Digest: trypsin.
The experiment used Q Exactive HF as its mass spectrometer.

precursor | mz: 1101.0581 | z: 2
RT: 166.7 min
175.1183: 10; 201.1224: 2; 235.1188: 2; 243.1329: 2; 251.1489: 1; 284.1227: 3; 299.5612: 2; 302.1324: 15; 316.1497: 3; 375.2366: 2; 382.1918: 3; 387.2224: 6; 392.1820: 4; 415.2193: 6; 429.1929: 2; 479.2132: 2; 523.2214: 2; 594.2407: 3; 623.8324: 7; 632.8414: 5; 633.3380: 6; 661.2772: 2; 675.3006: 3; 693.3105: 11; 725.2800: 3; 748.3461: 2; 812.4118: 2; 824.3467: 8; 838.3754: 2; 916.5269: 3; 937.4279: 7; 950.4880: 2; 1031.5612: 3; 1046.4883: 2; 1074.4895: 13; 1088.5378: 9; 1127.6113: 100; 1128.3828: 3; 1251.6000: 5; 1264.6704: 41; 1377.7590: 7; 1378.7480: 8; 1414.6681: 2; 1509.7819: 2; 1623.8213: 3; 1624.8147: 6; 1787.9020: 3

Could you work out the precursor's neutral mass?
The calculation (m/z − 1.00728) × 2 returns 2200.102 Da.

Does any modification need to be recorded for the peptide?
No modification to report.

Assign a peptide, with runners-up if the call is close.
VSDLYDMIHPNSLNNLTVR
Estimated probability: 99%

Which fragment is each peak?
175.1183: y1+ +R, 375.2366: y3+ +TV, 916.5269: y8+, 1127.6113: y10+ +PN, 1264.6704: y11+ +H, 632.8414: y11++, 1377.7590: y12+ +I, 1623.8213: y14+ +DM, 812.4118: y14++, 950.4880: y16++ +LY, 302.1324: b3+ +VSD, 415.2193: b4+ +L, 693.3105: b6+ +YD, 824.3467: b7+ +M, 937.4279: b8+ +I, 1074.4895: b9+ +H, 623.8324: y11-H2O++, 284.1227: b3-H2O+, 675.3006: b6-H2O+, 387.2224: a4+, 1046.4883: a9+, 201.1224: int SL, 235.1188: int HP, 251.1489: int IH, 316.1497: int SDL, 382.1918: int MIH, 392.1820: int DLY, 479.2132: int SDLY, 523.2214: int LYDM, 633.3380: y11++ M+1

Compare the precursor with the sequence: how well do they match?
We calculate m/z 1101.0546, so the error is +3.2 ppm.

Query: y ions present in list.
y1, y3, y8, y10, y11, y12, y14 and y16.

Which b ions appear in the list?
b3, b4, b6, b7, b8 and b9.

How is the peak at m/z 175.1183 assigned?
m/z: 175.1183 | Ion: y1+ | Description: the last residue (R), charge 1+